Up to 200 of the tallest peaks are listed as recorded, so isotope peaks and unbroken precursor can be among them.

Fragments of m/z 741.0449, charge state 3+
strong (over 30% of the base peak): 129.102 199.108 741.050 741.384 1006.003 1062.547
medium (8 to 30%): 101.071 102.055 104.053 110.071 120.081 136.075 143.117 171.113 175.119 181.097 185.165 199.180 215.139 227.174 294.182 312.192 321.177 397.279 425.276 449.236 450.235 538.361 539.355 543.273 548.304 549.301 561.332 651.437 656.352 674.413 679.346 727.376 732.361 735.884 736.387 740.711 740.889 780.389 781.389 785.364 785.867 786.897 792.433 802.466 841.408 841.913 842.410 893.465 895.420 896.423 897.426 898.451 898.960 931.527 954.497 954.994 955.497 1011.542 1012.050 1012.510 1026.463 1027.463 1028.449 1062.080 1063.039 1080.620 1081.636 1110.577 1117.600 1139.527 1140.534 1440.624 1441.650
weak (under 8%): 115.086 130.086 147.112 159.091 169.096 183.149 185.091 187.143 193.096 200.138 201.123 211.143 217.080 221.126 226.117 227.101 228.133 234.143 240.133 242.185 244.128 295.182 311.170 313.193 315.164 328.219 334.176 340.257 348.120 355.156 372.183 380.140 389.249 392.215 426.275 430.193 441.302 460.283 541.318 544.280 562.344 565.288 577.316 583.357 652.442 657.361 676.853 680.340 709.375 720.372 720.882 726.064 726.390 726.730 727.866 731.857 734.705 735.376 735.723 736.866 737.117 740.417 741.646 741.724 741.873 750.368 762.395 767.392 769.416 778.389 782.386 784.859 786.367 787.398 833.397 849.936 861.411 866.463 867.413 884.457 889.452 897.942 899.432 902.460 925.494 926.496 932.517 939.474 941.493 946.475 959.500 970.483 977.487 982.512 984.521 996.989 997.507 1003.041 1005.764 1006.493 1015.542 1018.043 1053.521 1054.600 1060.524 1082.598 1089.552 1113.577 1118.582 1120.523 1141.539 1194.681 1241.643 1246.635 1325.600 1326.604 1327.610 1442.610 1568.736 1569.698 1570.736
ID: GISEYVTPEQWEQLTATLR, good, 90%
PTMs: none
Molecular formula: C99H153N25O33
Calculated monoisotopic mass: 2220.1063 Da
Mass error: +3.0 ppm
Intensity explained: 12%
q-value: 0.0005
From protein: Sel1 domain protein repeat-containing protein (Amuc_2163, B2UPU2)
Location: 481-499
Taxon: Akkermansia muciniphila
Residues the ladder does not order: G1-I2, S3-V6, P8-Q10, T17-L18
Assignments:
- y1+, 175.119
- y3+, 389.249
- y4+, 460.283
- y5+, 561.332
- y6+, 674.413
- y7+, 802.466
- y8+, 931.527
- y9+, 1117.600
- y13++, 786.897
- b2+, 171.113
- b7+, 750.368
- y11-NH3++, 679.346
- y12-H2O++, 727.376
- y12-NH3++, 727.866
- y13-NH3++, 778.389
- b3-H2O+, 240.133
- b7-H2O+, 732.361
- a2+, 143.117
- p-NH3+++, 735.376
- Q immonium, 101.071
- E immonium, 102.055
- Y immonium, 136.075
- W immonium, 159.091
- y13++ iso1, 787.398

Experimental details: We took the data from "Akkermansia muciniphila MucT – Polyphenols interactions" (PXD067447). Material from Akkermansia muciniphila ATCC BAA-835 was analysed. Conditions of this sample: strain: MucT (ATCC BAA-835); material: cells; medium: basal medium; treatment: vehicle control; time: 12 h. Proteolysis: trypsin. Note that the data were acquired on Orbitrap Exploris 480 with HCD fragmentation.